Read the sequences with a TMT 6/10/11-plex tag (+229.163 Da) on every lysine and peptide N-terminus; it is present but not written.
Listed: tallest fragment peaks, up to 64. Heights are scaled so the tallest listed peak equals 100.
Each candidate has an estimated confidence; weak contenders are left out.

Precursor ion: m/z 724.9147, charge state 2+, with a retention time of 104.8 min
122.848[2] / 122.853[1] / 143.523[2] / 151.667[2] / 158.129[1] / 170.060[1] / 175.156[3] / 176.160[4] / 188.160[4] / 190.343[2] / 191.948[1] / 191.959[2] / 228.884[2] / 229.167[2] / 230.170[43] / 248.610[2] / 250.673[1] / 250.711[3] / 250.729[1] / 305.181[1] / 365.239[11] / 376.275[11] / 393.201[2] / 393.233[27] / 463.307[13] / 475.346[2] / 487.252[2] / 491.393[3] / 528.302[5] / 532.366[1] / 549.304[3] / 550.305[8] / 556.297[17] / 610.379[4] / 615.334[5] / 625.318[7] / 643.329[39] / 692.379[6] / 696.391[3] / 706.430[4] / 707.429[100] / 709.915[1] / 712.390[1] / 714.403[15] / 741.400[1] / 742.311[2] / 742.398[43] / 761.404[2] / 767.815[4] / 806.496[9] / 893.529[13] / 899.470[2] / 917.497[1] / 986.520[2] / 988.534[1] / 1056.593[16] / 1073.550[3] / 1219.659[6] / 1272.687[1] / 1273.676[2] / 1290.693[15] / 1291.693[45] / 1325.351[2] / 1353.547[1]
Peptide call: YYSVPFSK
Confidence in the match: high, 99%
Share of listed intensity explained: 71%
Backbone bonds with an ion: 7 of 7
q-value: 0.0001
Neutral mass: 1447.815 Da
Stretches of unproven order: none
Fragment matches: 376.275 [y1] | 463.307 [y2] | 610.379 [y3] | 707.429 [y4] | 806.496 [y5] | 893.529 [y6] | 1056.593 [y7] | 393.233 [b1] | 556.297 [b2] | 643.329 [b3] | 742.398 [b4] | 986.520 [b6] | 1073.550 [b7] | 625.318 [b3-H2O] | 365.239 [a1] | 528.302 [a2] | 615.334 [a3] | 714.403 [a4] | 230.170 [cleaved tag]

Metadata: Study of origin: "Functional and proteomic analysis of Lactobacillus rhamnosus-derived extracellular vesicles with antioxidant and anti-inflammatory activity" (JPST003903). Taxon: Lacticaseibacillus rhamnosus. The sample: strain: BS-Pro-8 (KCTC 15876BP); material: bacterial vesicles (extracellular vesicles and cell-derived vesicles, pooled); method: TMT 6-plex, nano-LC C18, Orbitrap Exploris 480; tmt channels: extracellular vesicles and cell-derived vesicles. Proteins were proteolysed with trypsin. The fragmentation method was HCD.